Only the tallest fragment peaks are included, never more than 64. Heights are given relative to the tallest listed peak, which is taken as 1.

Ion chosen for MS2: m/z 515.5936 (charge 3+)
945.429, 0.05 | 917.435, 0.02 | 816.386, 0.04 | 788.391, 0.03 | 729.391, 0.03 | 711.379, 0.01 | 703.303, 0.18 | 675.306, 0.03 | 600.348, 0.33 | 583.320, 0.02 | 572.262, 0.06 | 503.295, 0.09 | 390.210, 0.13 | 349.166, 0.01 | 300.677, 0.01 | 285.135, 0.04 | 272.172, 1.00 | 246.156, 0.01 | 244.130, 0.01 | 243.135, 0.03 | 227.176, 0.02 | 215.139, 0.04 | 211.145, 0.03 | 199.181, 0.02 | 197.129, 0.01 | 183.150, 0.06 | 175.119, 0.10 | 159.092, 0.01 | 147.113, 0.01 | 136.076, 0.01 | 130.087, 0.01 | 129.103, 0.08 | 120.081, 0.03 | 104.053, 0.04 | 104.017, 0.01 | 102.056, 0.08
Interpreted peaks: {"175.119": "y1+ +R", "246.156": "y2+ +A", "390.210": "y4+ +GS", "503.295": "y5+ +L", "600.348": "y6+ +P", "300.677": "y6++", "729.391": "y7+ +E", "572.262": "b5+", "703.303": "b6+ +M", "816.386": "b7+ +L", "945.429": "b8+ +E", "583.320": "y6-NH3+", "711.379": "y7-H2O+", "675.306": "a6+", "788.391": "a7+", "917.435": "a8+", "183.150": "internal PL-CO", "211.145": "internal PL", "215.139": "internal LE-CO", "243.135": "internal LE", "102.056": "immonium E", "104.053": "immonium M"}
Candidates, best first:
- C(cam)R(me)SPGMLEPLGSAR (confidence 0.85)
- other (confidence 0.15)
Molecular formula: C63H109N21O20S2
Calculated mass: 1543.7599 Da
Mass error: -0.6 ppm
Share of listed intensity explained: 53%
Bond coverage: 8 of 13
Organism: Mus musculus
Measured neutral mass: 1543.759 Da
Order taken from the database: C1-G5, G11-S12

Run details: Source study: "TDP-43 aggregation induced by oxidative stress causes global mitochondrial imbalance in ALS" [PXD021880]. Origin (species): Mus musculus. The digest was prepared with trypsin. Instrument: Q Exactive HF. The peak lists were processed by MaxQuant, which moves fragments of known charge to their 1+ m/z.